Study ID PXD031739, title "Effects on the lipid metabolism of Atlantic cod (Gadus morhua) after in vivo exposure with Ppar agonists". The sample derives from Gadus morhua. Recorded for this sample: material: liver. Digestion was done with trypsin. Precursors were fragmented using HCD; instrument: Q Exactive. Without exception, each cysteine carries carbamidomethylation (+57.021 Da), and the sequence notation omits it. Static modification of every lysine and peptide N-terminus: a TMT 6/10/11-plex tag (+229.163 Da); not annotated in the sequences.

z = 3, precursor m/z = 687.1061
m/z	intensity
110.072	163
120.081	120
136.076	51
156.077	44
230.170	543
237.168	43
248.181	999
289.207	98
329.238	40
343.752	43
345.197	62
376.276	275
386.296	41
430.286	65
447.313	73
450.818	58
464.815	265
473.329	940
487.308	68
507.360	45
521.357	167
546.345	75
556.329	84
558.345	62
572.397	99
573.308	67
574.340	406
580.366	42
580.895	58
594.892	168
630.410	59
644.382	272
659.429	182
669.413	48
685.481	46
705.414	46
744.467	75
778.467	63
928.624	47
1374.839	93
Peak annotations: 376.276 = y1 +K; 473.329 = y2 +P; 237.168 = y2(2+); 572.397 = y3 +V; 685.481 = y4 +I; 329.238 = b1 +V; 343.752 = b2(2+) +K; 928.624 = b4 +IE; 464.815 = b4(2+); 521.357 = b5(2+) +L; 594.892 = b6(2+) +F; 630.410 = b7(2+) +A; 1374.839 = b8 +D; 744.467 = b9(2+) +I; 120.081 = immonium F; 230.170 = whole tag
Proposed peptide: VKIELFADIVPK - 0.99
Precursor mass error: -4.7 ppm
Intensity explained: 49%
Source protein: Peptidyl-prolyl cis-trans isomerase (A0A8C4ZL51)
Order not fixed by the main ion series: I3-E4